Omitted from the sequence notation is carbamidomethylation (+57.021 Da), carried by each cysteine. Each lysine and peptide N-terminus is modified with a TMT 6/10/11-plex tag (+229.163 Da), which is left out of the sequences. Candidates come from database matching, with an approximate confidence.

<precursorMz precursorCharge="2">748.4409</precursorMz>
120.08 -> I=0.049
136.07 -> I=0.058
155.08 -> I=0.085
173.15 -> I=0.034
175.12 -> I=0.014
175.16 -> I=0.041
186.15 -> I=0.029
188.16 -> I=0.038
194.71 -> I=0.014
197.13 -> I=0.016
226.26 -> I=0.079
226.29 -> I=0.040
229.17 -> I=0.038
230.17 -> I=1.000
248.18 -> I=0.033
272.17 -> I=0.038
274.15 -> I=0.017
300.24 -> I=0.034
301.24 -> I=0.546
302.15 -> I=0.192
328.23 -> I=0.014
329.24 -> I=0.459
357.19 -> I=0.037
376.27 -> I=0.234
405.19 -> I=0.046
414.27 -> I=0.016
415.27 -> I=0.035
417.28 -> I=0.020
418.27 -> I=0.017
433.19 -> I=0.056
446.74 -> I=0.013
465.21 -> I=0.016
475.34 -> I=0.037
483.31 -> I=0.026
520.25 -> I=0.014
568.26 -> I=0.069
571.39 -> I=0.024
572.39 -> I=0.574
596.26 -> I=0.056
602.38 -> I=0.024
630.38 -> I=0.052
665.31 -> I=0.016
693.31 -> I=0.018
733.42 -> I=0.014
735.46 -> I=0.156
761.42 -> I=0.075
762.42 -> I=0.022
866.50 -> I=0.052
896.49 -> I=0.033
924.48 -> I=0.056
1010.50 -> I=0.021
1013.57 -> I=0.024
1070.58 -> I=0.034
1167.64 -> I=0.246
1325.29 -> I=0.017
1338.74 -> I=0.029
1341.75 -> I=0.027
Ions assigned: 120.08 (immonium F), 136.07 (immonium Y), 155.08 (int. PG), 197.13 (int. PV), 230.17 (tag ion), 301.24 (a1), 302.15 (int. PGF), 329.24 (b1), 376.27 (y1), 433.19 (int. PGFM), 475.34 (y2), 483.31 (b3), 572.39 (y3), 596.26 (int. PGFMY), 602.38 (a4), 630.38 (b4), 693.31 (int. PGFMYP), 733.42 (a5), 735.46 (y4), 761.42 (b5), 866.50 (y5), 896.49 (a6), 924.48 (b6), 1013.57 (y6), 1070.58 (y7), 1167.64 (y8)
ID: VPGFMYPVK, probability 99%
Modifications: only the fixed ones
Formula: C67[13C]8H116N12[15N]2O15S
Error: -0.1 ppm
Explained intensity: 82%
Bond coverage: 8 of 8
Protein match: ATP-dependent RNA helicase DHX30 (DHX30, Q7L2E3)
Location: 611-619
Organism: Homo sapiens
Observed mass: 1494.867 Da
Residues whose order the peaks leave open: none

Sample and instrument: The sample under study is from Homo sapiens. Sample conditions: strain: SaOS-2; material: osteosarcoma cells; tmt mix: MST4 overexpression and empty vector control, three replicates each. The digesting enzyme was trypsin. The instrument in this experiment was Orbitrap Fusion; ions were fragmented by HCD.